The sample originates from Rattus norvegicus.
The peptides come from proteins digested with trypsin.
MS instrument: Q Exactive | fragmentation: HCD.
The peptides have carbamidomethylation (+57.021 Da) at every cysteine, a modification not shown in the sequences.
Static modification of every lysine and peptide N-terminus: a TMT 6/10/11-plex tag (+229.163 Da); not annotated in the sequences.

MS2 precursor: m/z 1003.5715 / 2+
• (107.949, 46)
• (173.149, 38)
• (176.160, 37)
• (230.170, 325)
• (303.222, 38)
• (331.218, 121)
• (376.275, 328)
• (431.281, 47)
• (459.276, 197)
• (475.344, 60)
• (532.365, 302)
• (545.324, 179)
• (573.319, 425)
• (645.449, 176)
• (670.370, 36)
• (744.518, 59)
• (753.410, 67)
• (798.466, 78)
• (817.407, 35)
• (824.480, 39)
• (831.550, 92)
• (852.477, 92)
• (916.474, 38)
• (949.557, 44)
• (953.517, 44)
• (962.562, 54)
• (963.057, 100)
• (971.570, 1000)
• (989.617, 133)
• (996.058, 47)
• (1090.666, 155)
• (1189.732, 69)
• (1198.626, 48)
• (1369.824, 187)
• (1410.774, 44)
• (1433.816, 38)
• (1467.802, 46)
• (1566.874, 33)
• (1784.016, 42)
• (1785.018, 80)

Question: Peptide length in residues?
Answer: 15 amino acid residues.

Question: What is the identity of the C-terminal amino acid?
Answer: Lysine, i.e. K.

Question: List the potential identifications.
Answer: TQNPM(+15.99)VTGTSVLGVK [0.99]

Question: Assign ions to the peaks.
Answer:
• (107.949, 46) n/a
• (173.149, 38) n/a
• (176.160, 37) n/a
• (230.170, 325) tag ion
• (303.222, 38) a1+
• (331.218, 121) b1+
• (376.275, 328) y1+
• (431.281, 47) a2+
• (459.276, 197) b2+
• (475.344, 60) y2+
• (532.365, 302) y3+
• (545.324, 179) a3+
• (573.319, 425) b3+
• (645.449, 176) y4+
• (670.370, 36) b4+
• (744.518, 59) y5+
• (753.410, 67) b5-CH4SO+
• (798.466, 78) n/a
• (817.407, 35) b5+
• (824.480, 39) n/a
• (831.550, 92) y6+
• (852.477, 92) b6-CH4SO+
• (916.474, 38) b6+
• (949.557, 44) n/a
• (953.517, 44) n/a
• (962.562, 54) n/a
• (963.057, 100) n/a
• (971.570, 1000) precursor-CH4SO++
• (989.617, 133) y8+
• (996.058, 47) n/a
• (1090.666, 155) y9+
• (1189.732, 69) y10+
• (1198.626, 48) b10-CH4SO+
• (1369.824, 187) y12-CH4SO+
• (1410.774, 44) b12-CH4SO+
• (1433.816, 38) y12+
• (1467.802, 46) b13-CH4SO+
• (1566.874, 33) b14-CH4SO+
• (1784.016, 42) n/a
• (1785.018, 80) n/a

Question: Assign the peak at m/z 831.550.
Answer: m/z 831.550 = y6+; the last 6 residues (SVLGVK), charge 1+.

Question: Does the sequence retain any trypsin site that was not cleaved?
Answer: Zero.